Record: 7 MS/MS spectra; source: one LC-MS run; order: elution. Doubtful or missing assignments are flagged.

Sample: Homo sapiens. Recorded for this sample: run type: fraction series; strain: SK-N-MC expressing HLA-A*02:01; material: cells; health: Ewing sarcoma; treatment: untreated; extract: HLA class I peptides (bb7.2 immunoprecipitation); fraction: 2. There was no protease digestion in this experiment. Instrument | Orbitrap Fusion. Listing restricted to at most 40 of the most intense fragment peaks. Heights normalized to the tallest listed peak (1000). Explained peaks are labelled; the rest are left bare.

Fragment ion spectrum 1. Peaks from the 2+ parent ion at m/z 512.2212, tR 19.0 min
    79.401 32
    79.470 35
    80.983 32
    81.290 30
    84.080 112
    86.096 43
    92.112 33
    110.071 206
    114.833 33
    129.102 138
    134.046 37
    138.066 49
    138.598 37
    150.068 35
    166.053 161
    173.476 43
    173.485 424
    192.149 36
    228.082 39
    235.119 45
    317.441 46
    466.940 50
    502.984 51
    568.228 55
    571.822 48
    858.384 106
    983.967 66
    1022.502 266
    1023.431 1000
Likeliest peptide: none found

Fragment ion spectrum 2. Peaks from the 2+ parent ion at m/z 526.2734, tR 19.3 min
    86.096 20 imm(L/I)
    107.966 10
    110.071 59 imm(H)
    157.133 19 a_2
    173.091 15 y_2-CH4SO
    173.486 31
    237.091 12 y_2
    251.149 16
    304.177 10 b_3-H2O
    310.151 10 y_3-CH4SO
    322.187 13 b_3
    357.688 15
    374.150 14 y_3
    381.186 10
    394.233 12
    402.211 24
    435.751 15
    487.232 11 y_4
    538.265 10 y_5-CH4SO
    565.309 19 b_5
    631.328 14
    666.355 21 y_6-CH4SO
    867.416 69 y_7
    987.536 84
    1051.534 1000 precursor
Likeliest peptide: ALHKDIHM[Oxidation]A
Reliability: 95%
Residues whose order the peaks leave open: A1-L2, K4-D5, M8-A9

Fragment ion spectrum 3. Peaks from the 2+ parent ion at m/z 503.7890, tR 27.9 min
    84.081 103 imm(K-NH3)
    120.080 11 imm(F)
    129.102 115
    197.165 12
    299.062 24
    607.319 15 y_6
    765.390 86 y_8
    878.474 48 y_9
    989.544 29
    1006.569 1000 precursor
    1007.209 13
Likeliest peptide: KLSAKFGGQA
Reliability: 90%
Residues whose order the peaks leave open: S3-A4, K5-A10

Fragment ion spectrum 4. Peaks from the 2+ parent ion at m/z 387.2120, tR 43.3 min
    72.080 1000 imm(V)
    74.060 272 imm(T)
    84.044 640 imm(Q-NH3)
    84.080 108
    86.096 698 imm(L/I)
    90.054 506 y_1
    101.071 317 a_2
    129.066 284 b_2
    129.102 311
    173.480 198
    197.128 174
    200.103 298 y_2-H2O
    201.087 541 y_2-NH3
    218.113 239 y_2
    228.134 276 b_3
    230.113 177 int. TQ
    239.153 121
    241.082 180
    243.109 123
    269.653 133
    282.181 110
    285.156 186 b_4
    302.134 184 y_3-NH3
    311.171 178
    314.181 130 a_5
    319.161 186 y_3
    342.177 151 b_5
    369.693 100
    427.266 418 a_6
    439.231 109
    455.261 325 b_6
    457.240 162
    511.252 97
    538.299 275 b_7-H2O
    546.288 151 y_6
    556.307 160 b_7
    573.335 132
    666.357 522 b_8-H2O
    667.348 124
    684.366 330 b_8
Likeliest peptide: AGVGGLTQA
Reliability: 98%
Residues whose order the peaks leave open: A1-G2

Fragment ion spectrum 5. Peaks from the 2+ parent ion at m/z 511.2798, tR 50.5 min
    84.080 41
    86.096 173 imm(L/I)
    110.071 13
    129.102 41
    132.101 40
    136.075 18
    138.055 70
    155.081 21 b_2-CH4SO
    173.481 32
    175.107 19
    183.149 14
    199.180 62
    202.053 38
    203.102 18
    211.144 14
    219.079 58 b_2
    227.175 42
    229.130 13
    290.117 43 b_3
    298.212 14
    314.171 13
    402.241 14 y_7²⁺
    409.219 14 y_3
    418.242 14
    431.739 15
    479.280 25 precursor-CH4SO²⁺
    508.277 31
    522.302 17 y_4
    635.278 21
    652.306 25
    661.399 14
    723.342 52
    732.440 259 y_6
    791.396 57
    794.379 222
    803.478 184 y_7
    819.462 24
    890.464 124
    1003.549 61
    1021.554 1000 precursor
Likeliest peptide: M[Oxidation]AAPILRSF
Reliability: 85%
Residues whose order the peaks leave open: M1-A2, P4-I5, R7-F9

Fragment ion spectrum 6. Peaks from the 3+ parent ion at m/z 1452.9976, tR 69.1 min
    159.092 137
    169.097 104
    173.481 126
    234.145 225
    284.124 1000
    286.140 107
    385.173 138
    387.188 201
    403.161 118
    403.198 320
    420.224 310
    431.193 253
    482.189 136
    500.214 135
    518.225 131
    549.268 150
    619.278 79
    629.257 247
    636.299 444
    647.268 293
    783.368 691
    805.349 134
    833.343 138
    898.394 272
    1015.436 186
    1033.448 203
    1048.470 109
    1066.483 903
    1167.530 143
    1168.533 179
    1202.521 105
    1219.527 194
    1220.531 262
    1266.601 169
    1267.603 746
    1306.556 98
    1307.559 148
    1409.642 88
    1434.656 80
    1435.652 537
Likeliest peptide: unknown

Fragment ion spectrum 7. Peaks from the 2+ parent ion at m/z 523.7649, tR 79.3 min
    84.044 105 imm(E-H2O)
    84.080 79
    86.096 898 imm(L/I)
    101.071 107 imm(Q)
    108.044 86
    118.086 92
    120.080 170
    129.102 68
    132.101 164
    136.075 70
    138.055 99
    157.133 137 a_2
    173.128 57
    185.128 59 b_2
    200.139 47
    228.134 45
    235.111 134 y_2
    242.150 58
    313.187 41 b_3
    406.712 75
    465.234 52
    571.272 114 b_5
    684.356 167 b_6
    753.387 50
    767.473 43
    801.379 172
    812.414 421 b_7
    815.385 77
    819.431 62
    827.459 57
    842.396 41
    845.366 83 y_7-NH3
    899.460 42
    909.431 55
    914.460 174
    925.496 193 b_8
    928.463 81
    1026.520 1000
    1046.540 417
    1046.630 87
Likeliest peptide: ALQEELQLC
Reliability: 95%
Residues whose order the peaks leave open: A1-L2